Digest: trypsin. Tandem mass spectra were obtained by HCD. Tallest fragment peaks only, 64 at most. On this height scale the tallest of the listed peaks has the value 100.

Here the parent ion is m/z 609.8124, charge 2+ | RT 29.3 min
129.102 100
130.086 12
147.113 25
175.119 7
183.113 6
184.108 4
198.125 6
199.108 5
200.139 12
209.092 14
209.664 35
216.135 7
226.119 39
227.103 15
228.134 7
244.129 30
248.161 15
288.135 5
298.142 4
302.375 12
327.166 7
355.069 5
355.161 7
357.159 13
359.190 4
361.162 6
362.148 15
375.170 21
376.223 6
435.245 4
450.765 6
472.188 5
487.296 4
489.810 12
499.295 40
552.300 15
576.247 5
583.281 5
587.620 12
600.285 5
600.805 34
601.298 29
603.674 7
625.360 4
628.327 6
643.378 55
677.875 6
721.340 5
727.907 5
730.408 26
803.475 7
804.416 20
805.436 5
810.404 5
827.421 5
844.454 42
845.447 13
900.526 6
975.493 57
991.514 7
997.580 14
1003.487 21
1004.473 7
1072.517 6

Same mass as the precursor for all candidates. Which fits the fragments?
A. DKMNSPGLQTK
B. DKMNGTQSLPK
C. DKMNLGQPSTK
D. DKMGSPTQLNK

Answer: A
b and y ions that find a matching peak: 12 for A, 8 for B, 9 for C and 7 for D.

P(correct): 99%
Peak annotations:
- y1-H2O+, 129.102
- y1-NH3+, 130.086
- y1+, 147.113
- a2+, 216.135
- b2-H2O+, 226.119
- b2-NH3+, 227.103
- b2+, 244.129
- y2+, 248.161
- b3-H2O+, 357.159
- y3-NH3+, 359.190
- b3+, 375.170
- y3+, 376.223
- b4-NH3+, 472.188
- y10++, 552.300
- b5+, 576.247
- precursor-H2O++, 600.805
- precursor-NH3++, 601.298
- y6-H2O+, 625.360
- y6+, 643.378
- y7+, 730.408
- y8-NH3+, 827.421
- y8+, 844.454
- y9+, 975.493
- b10+, 1072.517